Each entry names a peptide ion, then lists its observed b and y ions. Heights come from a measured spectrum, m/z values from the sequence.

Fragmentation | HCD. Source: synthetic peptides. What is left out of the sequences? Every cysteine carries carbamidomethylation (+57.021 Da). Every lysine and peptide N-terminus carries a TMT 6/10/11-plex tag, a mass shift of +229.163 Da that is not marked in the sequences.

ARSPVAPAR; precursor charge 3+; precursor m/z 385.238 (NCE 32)
172.11 60 y3^2+
175.12 999 y1
229.16 400 b2^2+
246.16 80 y2
272.67 100 b3^2+
343.21 390 y3
370.73 100 b5^2+
406.25 509 b6^2+
414.25 589 y4
454.78 240 b7^2+
490.30 160 b8^2+
513.31 210 y5
610.37 470 y6
697.40 140 y7
811.50 90 b6

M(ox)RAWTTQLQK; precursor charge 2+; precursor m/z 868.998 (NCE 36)
376.28 999 y1
504.33 549 y2
533.31 50 b2
617.42 390 y3
680.90 360 y9^2+
745.48 340 y4
790.42 80 b4
846.52 440 y5
947.57 270 y6
1133.65 270 y7
1204.69 360 y8
1360.79 60 y9

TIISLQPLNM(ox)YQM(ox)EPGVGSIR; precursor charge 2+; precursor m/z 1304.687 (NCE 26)
175.12 113 y1
288.20 32 y2
331.22 81 b1
375.24 32 y3
432.26 129 y4
444.30 226 b2
531.32 16 y5
557.39 370 b3
588.35 16 y6
644.42 193 b4
685.40 435 y7
757.50 322 b5
814.44 48 y8
862.41 48 y15^2+
885.56 999 b6
961.48 32 y9
1089.54 32 y10
1095.70 64 b8
1209.74 32 b9
1513.68 32 y13
1723.81 97 y15

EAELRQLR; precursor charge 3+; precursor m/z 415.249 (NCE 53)
175.12 739 y1
286.68 10 y4^2+
288.20 170 y2
343.23 60 y5^2+
359.21 999 b1
414.74 20 b5^2+
416.26 180 y3
430.25 400 b2
559.29 180 b3
672.38 20 b4

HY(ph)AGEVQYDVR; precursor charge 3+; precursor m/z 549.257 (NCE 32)
175.12 140 y1
274.19 789 y2
305.63 220 b2^2+
341.15 250 b3^2+
367.23 180 b1
369.66 290 b4^2+
389.21 120 y3
390.21 30 y6^2+
434.18 999 b5^2+
483.72 170 b6^2+
547.75 100 b7^2+
552.28 390 y4
610.26 90 b2
680.34 529 y5
686.79 30 b9^2+
738.32 130 b4
779.40 190 y6
867.36 440 b5
908.45 50 y7
965.47 90 y8
966.43 170 b6

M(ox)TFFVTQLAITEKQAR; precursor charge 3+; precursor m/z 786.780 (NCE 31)
175.12 551 y1
246.16 86 y2
366.24 465 y4^2+
374.21 69 y3
377.21 138 b1
478.25 190 b2
481.29 103 y6^2+
537.83 207 y7^2+
573.35 207 y8^2+
625.32 207 b3
629.89 138 y9^2+
693.92 241 y10^2+
731.47 155 y4
744.44 568 y11^2+
793.97 121 y12^2+
860.52 224 y5
867.51 241 y13^2+
871.46 362 b5
941.04 999 y14^2+
961.56 706 y6
972.51 172 b6
991.57 500 y15^2+
993.06 86 b13^2+
1057.09 86 b14^2+
1074.65 465 y7
1092.61 344 b15^2+
1145.68 672 y8
1213.65 86 b8
1258.77 293 y9
1284.69 103 b9
1386.83 121 y10
1487.87 121 y11

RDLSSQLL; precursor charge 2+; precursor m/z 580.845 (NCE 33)
132.10 110 y1
245.19 170 y2
351.21 40 b4^2+
386.27 20 b1
394.73 80 b5^2+
458.76 999 b6^2+
501.30 679 b2
515.30 989 b7^2+
614.38 20 b3
660.39 20 y6
701.41 10 b4
788.45 30 b5
916.50 180 b6
1029.59 40 b7

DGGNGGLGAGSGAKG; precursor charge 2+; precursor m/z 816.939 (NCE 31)
345.20 779 b1
402.22 140 b2
433.30 330 y2
459.24 120 b3
561.36 210 y4
573.28 250 b4
630.30 150 b5
648.39 150 y5
687.33 260 b6
705.41 460 y6
776.45 200 y7
779.42 999 b14^2+
800.41 549 b7
833.47 789 y8
857.43 200 b8
928.47 280 b9
946.55 120 y9
985.49 170 b10
1060.59 200 y11
1174.64 110 y12
1288.68 509 y14

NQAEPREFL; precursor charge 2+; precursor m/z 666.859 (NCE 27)
279.17 30 y2
344.21 60 b1
463.26 100 b6^2+
472.27 50 b2
527.78 90 b7^2+
543.31 40 b3
601.31 70 b8^2+
661.37 889 y5
672.35 999 b4
790.41 20 y6
861.45 30 y7
989.51 30 y8

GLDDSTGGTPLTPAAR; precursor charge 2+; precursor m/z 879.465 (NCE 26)
175.12 285 y1
400.28 143 b2
414.25 285 y4
515.29 856 y5
630.33 999 b4
725.43 285 y7
1033.50 285 b9
1128.60 428 y12
1243.63 428 y13
1344.68 143 b12

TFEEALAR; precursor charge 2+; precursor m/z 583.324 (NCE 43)
175.12 999 y1
246.16 130 y2
331.22 250 b1
359.24 50 y3
430.28 430 y4
478.29 210 b2
559.32 260 y5
607.33 420 b3
688.36 110 y6
736.37 899 b4
807.41 769 b5
835.43 180 y7
920.49 140 b6

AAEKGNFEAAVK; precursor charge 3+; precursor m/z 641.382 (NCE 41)
301.21 430 b1
372.24 250 b2
376.28 999 y1
429.78 110 b4^2+
458.29 90 b5^2+
475.34 460 y2
501.29 470 b3
515.31 539 b6^2+
546.38 480 y3
588.84 260 b7^2+
617.42 619 y4
653.36 999 b8^2+
688.88 779 b9^2+
711.43 150 y9^2+
724.40 589 b10^2+
746.46 250 y5
773.94 110 b11^2+
775.95 70 y10^2+
811.47 190 y11^2+
858.54 40 b4
893.53 170 y6
915.57 30 b5
1007.57 60 y7
1029.61 80 b6
1064.59 180 y8
1176.68 40 b7
1305.72 80 b8
1376.76 60 b9
1447.79 60 b10
1546.86 20 b11

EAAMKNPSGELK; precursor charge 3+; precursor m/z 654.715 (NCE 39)
359.21 629 b1
376.28 819 y1
430.25 380 b2
489.36 480 y2
495.30 460 b5^2+
501.29 519 b3
552.32 999 b6^2+
600.84 100 b7^2+
618.40 180 y3
632.33 290 b4
644.36 200 b8^2+
665.91 140 y8^2+
672.87 130 b9^2+
675.42 589 y4
731.43 160 y9^2+
737.39 450 b10^2+
762.46 290 y5
766.95 180 y10^2+
793.93 220 b11^2+
802.47 290 y11^2+
859.51 979 y6
973.55 230 y7
989.59 70 b5
1103.63 90 b6